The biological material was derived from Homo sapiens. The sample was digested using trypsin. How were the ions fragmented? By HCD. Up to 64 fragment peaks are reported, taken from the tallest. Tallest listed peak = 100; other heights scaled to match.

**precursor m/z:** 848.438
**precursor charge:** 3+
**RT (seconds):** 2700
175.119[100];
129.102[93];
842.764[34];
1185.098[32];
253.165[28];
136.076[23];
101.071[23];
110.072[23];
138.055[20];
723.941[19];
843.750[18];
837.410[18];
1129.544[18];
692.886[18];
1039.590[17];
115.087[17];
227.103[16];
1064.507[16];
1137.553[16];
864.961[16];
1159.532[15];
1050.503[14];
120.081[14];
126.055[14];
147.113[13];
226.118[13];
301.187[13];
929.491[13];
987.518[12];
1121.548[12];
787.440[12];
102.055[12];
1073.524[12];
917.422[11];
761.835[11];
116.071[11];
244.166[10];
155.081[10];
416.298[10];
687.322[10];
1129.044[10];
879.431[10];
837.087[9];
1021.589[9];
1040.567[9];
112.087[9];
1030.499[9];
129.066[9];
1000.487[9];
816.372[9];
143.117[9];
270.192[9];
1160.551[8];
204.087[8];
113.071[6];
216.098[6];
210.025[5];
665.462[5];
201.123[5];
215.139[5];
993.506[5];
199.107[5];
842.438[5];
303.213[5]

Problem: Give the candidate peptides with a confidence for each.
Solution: LRQC[Carbamidomethyl]EETIEQLRAENQELKR
How sure: confident
Other possibilities: -

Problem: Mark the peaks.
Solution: imm. Q 101.07, imm. E 102.06, imm. R-NH3 112.09, y_1 175.12, b_2-NH3 253.17, b_2 270.19, y_2 303.21, y_3 416.30, b_5 687.32, y_11²⁺ 692.89, y_6 787.44, b_6 816.37, prec-H2O³⁺ 842.44, prec-NH3³⁺ 842.76, b_7 917.42, y_8 987.52, y_16²⁺ 993.51, b_8 1030.50, b_17²⁺ 1064.51, y_17²⁺ 1073.52, y_18-NH3²⁺ 1129.04, y_18-NH3²⁺ 13C 1129.54, y_18²⁺ 1137.55, b_9 1159.53, b_19²⁺ 1185.10

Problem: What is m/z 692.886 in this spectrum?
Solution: The peak at m/z 692.886 is y_11²⁺: the last 11 residues (QLRAENQELKR), charge 2+.

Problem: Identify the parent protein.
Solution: Zinc finger CCHC domain-containing protein 8 (ZCCHC8, Q6NZY4), residues 53 to 72.

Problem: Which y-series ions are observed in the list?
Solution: y1, y2, y3, y6, y8, y11, y16, y17 and y18.